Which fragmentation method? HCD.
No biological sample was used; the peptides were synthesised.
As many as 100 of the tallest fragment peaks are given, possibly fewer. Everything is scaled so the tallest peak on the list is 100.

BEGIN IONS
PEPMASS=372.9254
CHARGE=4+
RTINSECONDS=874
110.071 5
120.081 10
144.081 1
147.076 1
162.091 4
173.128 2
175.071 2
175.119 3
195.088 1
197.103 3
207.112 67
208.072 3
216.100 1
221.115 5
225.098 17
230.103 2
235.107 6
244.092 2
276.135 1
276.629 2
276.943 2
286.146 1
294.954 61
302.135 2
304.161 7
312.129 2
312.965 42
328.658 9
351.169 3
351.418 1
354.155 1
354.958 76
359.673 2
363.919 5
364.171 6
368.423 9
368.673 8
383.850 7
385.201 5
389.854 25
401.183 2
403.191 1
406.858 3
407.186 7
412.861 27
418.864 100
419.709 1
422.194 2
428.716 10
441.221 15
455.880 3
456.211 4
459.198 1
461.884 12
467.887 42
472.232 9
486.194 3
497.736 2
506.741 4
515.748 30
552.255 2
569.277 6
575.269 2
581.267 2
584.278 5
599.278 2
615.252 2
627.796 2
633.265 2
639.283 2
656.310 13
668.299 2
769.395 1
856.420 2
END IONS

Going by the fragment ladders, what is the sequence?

The precursor ion at m/z 372.9254 carries charge 4+, so its neutral mass is 1487.672 Da.

Take water plus a proton (19.018) as the start and read the y series from the C-terminus:
y1 175.119: +156.101 = R
y2 304.161: +129.042 = E
y3 441.221: +137.060 = H
y4 569.277: +128.056 = Q
y5 656.310: +87.033 = S
y6 769.395: +113.085 = L/I
y7 856.420: +87.025 = S
Delta mass, final y ion to intact peptide (MH+): 632.26 = an unread stretch

b series, read from the N-terminus, starting from a proton (1.007):
b2 235.107: +234.100 = maybe A + Y, or F + S, or H + P; order not shown
b4 459.198: +224.091 = maybe H + S; order not shown
b6 633.265: +174.067 = possibly S + S

Sequence with mass gaps: {234.100}{224.091}{174.067}SLSQHER. Leu and Ile weigh the same, so both are written L.

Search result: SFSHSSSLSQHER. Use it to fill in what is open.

Gap 234.100 -> SF (234.100)
Gap 224.091 -> SH (224.091)
Gap 174.067 -> SS (174.064)
Peptide mass: 1487.675 Da (calculated).

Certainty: 0.99
Fragment matches: 110.071 (Imm-H), 120.081 (Imm-F), 147.076 (internal-SS-28), 175.071 (internal-SS), 175.119 (y1), 197.103 (internal-SH-28), 207.112 (a2), 221.115 (y3^2+), 225.098 (internal-SH), 230.103 (b4^2+), 235.107 (b2), 276.135 (y4-18^2+), 276.629 (y4-17^2+), 286.146 (y7^3+), 304.161 (y2), 312.129 (internal-SHS), 328.658 (y5^2+), 351.169 (y12^4+), 351.418 (y12^4+ isotope), 368.423 (parent-18^4+), 368.673 (parent-18^4+ isotope), 385.201 (y6^2+), 389.854 (y10^3+), 418.864 (y11^3+), 419.709 (y7-18^2+), 428.716 (y7^2+), 441.221 (y3), 459.198 (b4), 467.887 (y12^3+), 472.232 (y8^2+), 506.741 (y9-18^2+), 515.748 (y9^2+), 552.255 (y4-17), 569.277 (y4), 575.269 (y10-18^2+), 584.278 (y10^2+), 615.252 (b6-18), 627.796 (y11^2+), 633.265 (b6), 639.283 (y5-17), 656.310 (y5), 769.395 (y6), 856.420 (y7)